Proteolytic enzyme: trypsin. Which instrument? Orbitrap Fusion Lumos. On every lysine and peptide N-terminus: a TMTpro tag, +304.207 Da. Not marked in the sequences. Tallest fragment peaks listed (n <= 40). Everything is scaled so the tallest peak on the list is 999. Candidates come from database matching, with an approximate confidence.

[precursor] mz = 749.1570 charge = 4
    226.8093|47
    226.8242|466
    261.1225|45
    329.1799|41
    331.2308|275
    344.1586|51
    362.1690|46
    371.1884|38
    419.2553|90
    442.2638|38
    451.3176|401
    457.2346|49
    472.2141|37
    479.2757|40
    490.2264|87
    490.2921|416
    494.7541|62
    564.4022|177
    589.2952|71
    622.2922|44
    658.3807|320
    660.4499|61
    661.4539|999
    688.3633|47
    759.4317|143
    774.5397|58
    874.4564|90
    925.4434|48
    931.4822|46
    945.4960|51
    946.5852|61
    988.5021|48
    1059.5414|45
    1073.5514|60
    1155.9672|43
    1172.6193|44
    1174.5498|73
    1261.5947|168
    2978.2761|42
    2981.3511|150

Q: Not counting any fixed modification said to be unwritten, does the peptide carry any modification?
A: Yes. Reportable: deamidation on N6.

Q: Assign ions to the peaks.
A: y1 +K (451.3176), y2 +L (564.4022), y3 +P (661.4539), y3++ (331.2308), y4 +I (774.5397), y6 +GD (946.5852), b1 +N (419.2553), b2 +A (490.2921), b4 +PA (658.3807), b5 +T (759.4317), b6 +N[Deamidated] (874.4564), b7 +G (931.4822), b8 +G (988.5021), b9 +A (1059.5414), b10 +D (1174.5498), b11 +S (1261.5947), internal-PY (261.1225), internal-TQV (329.1799), internal-PYT-H2O (344.1586), internal-PYT (362.1690), internal-VVGD (371.1884), internal-PYTQ (490.2264), internal-PYTQV (589.2952), internal-PYTQVV (688.3633)

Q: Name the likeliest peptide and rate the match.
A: NAPATN[Deamidated]GGADSPYTQVVVGDIPLK
Reliability: 0.99

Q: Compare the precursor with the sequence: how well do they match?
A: -0.5 ppm, based on a calculated m/z of 749.1573.